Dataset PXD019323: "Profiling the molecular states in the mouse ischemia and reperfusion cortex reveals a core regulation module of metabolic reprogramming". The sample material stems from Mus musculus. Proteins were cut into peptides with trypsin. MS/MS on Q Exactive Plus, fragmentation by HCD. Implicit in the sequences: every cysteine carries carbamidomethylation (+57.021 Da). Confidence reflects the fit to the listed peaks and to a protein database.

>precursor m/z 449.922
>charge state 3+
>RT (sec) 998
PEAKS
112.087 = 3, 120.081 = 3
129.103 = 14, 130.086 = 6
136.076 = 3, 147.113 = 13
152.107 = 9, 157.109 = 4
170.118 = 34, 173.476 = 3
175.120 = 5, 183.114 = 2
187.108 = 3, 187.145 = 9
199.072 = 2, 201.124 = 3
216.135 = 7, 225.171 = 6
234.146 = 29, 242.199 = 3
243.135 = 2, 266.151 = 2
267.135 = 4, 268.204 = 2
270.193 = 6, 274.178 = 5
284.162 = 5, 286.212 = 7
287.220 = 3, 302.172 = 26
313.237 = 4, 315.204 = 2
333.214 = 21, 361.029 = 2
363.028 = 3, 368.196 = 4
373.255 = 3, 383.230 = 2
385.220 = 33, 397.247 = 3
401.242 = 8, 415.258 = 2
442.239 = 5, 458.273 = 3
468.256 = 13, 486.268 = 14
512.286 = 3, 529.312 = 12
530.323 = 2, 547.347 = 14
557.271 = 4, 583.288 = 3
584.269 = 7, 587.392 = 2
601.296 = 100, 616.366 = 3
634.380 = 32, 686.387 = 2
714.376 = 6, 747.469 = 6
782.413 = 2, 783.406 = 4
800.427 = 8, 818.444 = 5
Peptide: RIDTDLSK[+86.0368]VSK, probable
Modified residues: hydroxyisobutyrylation on K8
Chemical formula: C57H102N16O21
Intensity explained: 73%
Cleavages seen: 9 of 10
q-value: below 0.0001
Source protein: Succinate dehydrogenase [ubiquinone] iron-sulfur subunit, mitochondrial (Sdhb, Q9CQA3)
Neutral mass: 1346.744 Da
Residues the ladder does not order: R1-I2
Annotated peaks: 601.296 b(5); 385.220 b(3); 634.380 y(5); 234.146 y(2); 302.172 int SK[+86.0368]; 333.214 y(3); 486.268 b(4); 547.347 y(4); 129.103 y(1)-H2O; 147.113 y(1); 468.256 b(4)-H2O; 401.242 int SK[+86.0368]V; 584.269 b(5)-NH3; 216.135 y(2)-H2O; 270.193 b(2); 714.376 b(6); 130.086 y(1)-NH3; 747.469 y(6); 284.162 int SK[+86.0368]-H2O; 274.178 y(4)++; 783.406 b(7)-H2O; 368.196 b(3)-NH3; 583.288 b(5)-H2O; 201.124 int LS; 242.199 a(2); 112.087 immonium R-NH3; 458.273 a(4); 187.108 int VS; 616.366 y(5)-H2O; 397.247 int LSK[+86.0368]-H2O; 183.114 int LS-H2O; 530.323 y(4)-NH3; 383.230 int SK[+86.0368]V-H2O; 315.204 y(3)-H2O; 415.258 int LSK[+86.0368]; 686.387 a(6)